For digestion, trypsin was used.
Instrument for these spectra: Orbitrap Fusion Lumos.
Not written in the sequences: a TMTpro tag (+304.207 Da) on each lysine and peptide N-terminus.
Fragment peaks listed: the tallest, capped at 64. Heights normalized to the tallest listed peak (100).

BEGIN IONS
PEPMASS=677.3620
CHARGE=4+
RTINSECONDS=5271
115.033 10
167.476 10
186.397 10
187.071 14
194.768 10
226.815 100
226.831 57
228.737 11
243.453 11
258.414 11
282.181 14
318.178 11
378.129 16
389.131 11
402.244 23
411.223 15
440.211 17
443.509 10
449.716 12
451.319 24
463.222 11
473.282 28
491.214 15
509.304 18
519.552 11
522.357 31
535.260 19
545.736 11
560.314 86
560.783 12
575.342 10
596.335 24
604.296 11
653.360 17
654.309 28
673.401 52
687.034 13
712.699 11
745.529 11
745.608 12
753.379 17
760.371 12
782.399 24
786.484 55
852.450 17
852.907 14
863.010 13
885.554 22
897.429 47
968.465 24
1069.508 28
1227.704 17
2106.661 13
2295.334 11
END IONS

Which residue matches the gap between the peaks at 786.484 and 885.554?
Measured gap 99.070 versus residue mass 99.068: a match to valine (V).

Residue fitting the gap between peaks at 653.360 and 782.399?
With a residue mass of 129.043, glutamate (E) matches the gap of 129.039.

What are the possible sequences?
GFSGEDATPALEGADVVLISAGVAR, probability 0.99

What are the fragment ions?
int. GE	187.071
int. PAL	282.181
int. SGED	389.131
y4	402.244
int. PALE	411.223
y5	473.282
b2	509.304
y6	560.314
b3	596.335
b4	653.360
y7	673.401
b5	782.399
y8	786.484
y9	885.554
b6	897.429
b7	968.465
b8	1069.508
y13	1227.704

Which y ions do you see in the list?
y4, y5, y6, y7, y8, y9 and y13.